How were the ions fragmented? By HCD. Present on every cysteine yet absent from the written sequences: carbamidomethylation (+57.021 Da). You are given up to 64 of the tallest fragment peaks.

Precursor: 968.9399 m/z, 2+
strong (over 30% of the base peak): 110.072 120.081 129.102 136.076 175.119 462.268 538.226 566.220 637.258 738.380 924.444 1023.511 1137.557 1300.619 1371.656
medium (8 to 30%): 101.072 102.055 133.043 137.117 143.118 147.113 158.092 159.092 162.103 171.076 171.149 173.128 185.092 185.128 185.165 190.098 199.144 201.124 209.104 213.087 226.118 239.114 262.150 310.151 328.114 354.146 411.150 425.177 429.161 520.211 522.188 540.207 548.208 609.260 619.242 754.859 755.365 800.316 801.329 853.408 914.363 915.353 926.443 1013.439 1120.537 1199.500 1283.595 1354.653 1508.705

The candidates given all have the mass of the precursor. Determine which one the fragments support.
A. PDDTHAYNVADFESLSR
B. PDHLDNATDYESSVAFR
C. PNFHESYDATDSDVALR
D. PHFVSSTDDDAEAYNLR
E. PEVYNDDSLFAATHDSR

A

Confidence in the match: almost certain, 99%
Annotated peaks: y(1) = 175.119; y(2) = 262.150; y(4) = 462.268; y(6) = 738.380; y(7) = 853.408; y(8) = 924.444; y(9) = 1023.511; y(10) = 1137.557; y(11) = 1300.619; y(12) = 1371.656; y(13) = 1508.705; y(13)^2 = 754.859; b(2) = 213.087; b(3) = 328.114; b(4) = 429.161; b(5) = 566.220; b(6) = 637.258; b(7) = 800.316; b(8) = 914.363; b(9) = 1013.439; b(11) = 1199.500; y(1)-NH3 = 158.092; y(10)-NH3 = 1120.537; y(11)-NH3 = 1283.595; b(4)-H2O = 411.150; b(5)-H2O = 548.208; b(6)-H2O = 619.242; a(2) = 185.092; a(5) = 538.226; a(6) = 609.260; int. SL-CO = 173.128; int. SL = 201.124; int. HA = 209.104; int. TH = 239.114; int. THA = 310.151; int. DTHA = 425.177; Imm-E = 102.055; Imm-H = 110.072; Imm-F = 120.081; Imm-Y = 136.076; y(13)^2+i = 755.365